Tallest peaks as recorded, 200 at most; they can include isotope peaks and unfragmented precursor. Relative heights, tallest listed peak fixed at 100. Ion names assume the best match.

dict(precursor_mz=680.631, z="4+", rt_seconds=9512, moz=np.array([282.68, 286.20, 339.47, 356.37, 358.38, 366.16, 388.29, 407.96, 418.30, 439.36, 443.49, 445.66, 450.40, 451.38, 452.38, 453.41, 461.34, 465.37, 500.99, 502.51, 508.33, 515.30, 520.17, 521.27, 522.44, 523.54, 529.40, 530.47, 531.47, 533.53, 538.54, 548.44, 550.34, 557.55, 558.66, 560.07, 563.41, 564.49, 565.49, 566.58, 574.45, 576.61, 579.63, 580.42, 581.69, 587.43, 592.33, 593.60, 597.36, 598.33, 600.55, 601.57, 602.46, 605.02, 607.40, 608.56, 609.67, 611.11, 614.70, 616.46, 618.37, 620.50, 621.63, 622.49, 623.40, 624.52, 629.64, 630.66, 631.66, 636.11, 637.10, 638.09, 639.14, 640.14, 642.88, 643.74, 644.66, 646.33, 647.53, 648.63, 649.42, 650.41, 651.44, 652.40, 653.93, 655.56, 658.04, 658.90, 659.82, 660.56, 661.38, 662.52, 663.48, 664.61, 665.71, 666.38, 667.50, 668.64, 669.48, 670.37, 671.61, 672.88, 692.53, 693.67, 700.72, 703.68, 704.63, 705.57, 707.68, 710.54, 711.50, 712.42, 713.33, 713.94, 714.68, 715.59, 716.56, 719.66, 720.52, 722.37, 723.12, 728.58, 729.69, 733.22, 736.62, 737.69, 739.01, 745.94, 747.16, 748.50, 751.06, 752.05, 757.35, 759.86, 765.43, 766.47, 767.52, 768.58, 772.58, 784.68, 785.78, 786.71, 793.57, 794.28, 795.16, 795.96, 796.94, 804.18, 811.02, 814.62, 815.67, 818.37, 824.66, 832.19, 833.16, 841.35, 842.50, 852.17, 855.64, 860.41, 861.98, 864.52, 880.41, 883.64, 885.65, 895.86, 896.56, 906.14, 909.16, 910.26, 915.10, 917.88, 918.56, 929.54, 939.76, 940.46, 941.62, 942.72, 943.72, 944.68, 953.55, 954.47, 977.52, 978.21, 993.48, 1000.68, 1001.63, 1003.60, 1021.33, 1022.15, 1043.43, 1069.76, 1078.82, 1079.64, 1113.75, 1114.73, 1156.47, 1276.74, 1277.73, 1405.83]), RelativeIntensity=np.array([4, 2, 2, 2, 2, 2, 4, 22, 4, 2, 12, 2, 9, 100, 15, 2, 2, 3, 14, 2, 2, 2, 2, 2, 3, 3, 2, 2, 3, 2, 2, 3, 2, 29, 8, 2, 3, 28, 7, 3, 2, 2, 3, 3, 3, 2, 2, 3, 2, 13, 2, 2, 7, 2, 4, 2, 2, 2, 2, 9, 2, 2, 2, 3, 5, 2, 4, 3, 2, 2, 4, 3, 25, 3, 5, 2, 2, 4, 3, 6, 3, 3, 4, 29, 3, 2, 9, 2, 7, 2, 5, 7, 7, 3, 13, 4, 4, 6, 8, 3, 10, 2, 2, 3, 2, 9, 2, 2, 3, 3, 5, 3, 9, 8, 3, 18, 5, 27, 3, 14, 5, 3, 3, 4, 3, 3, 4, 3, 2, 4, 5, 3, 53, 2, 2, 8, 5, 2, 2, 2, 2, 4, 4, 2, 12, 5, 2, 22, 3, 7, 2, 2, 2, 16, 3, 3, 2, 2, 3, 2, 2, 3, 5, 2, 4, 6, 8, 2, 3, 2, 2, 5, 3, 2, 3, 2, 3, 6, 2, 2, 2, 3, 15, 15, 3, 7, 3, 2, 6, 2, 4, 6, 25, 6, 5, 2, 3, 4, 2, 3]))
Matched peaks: y1 451.38, b17³⁺ 757.35, b8²⁺ 557.55, y2 564.49, b9²⁺ 639.14, b16²⁺ 1078.82, y10²⁺ 804.18, b5²⁺ 407.96, b4 715.59, b12²⁺ 832.19, y1 M+1 452.38, b14²⁺ 977.52, y9²⁺ 722.37, b7²⁺ 500.99, b6²⁺ 443.49, y10-H2O²⁺ 795.16, b10²⁺ 703.68, y8²⁺ 658.04, y4 766.47, b5 814.62, b7 1000.68, b3 602.46, y2 M+1 565.49, b4 M+1 716.56, b8 1113.75, b6 885.65, b1 418.30, b2 531.47, b10 1405.83, b7 M+1 1001.63, b8 M+1 1114.73, b5 M+1 815.67
Candidates:
1) (+304.21)-LLAIVADLYEQEQYSDLK(+304.21): 99%
Modified residues: a TMTpro tag on the N-terminus and a TMTpro tag on K18; Formula: C112[13C]14H201N23[15N]4O38; Backbone bonds with an ion: 14 of 17; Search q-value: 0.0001; From protein: Rabankyrin-5 (ANKFY1, Q9P2R3); Location: 54-71; Species: Homo sapiens; Order not shown by the fragments: Q11-E12, Q13-Y14, S15-D16

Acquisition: The sample was taken from Homo sapiens. HEK293T cells were subjected to Torin1 treatment or withdrawal of single amino acids, and newly synthesized proteins were labelled with azidohomoalanine, enriched on streptavidin and quantified by TMTpro 16plex. The digestion used trypsin. Mass spectrometer: Orbitrap Fusion Lumos. Fragmentation method: CID. Fragment tolerance: 0.5 m/z.